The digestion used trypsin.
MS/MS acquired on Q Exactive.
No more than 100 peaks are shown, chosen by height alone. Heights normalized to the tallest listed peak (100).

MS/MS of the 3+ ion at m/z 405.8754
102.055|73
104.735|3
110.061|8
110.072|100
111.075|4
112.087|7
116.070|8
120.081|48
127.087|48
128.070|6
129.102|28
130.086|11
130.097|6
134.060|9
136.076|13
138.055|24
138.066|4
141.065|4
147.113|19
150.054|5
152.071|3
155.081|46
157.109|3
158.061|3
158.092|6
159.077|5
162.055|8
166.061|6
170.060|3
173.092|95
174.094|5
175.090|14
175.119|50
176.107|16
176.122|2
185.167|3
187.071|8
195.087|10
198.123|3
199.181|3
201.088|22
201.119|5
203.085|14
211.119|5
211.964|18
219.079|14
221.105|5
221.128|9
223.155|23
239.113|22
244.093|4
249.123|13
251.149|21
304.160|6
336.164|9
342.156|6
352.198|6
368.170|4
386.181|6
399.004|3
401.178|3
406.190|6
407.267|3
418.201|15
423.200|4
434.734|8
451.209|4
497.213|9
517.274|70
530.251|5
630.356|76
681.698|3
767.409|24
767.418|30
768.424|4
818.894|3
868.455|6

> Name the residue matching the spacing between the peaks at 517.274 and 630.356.
Spacing 113.082 -> leucine or isoleucine (L/I), residue mass 113.084.

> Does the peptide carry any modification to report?
No.

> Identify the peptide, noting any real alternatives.
#1 AEFTHLVNER - 0.99

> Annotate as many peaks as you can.
imm E (102.055), imm H (110.072), imm H isotope (111.075), imm R-NH3 (112.087), imm F (120.081), y1-H2O (157.109), y1-NH3 (158.092), a2 (173.092), a2 isotope (174.094), y1 (175.119), y1 isotope (176.122), b2 (201.088), int TH-CO (211.119), int TH-H2O (221.105), int FT-CO (221.128), int HL-CO (223.155), int TH (239.113), int NE (244.093), int FT (249.123), int HL (251.149), y2 (304.160), int THL (352.198), int FTH-H2O (368.170), int FTH (386.181), y3-NH3 (401.178), y3 (418.201), y7++ (434.734), y4 (517.274), y5 (630.356), y6 (767.418), y6 isotope (768.424), y7 (868.455)

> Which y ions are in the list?
y1, y2, y3, y4, y5, y6 and y7.

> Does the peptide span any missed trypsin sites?
None were missed.

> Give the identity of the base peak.
m/z 110.072 corresponds to imm H, i.e. the immonium ion of histidine.